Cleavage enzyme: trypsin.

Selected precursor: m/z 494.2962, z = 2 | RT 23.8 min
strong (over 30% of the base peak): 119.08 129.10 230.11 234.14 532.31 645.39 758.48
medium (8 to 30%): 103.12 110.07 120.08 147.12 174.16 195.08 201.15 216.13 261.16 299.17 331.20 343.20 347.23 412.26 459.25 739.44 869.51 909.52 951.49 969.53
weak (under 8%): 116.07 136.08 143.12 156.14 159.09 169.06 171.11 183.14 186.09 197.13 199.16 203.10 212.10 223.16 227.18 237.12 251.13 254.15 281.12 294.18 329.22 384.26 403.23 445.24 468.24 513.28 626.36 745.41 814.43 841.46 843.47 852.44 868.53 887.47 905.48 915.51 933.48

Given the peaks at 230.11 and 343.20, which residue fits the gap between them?
A difference of 113.09 is observed; it matches leucine or isoleucine (L/I), residue mass 113.08.

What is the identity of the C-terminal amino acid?
It is lysine (K).

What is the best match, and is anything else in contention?
TQLLGQLSK - 0.98

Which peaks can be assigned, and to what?
143.12 (internal LG-CO), 171.11 (internal LG), 186.09 (internal GQ), 212.10 (b2-H2O), 227.18 (internal LL), 230.11 (b2), 234.14 (y2), 329.22 (y3-H2O), 343.20 (b3), 347.23 (y3), 412.26 (internal QLLG), 532.31 (y5), 645.39 (y6), 758.48 (y7), 868.53 (y8-H2O), 869.51 (y8-NH3)

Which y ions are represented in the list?
y2, y3, y5, y6 and y7.

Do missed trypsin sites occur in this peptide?
The peptide contains none.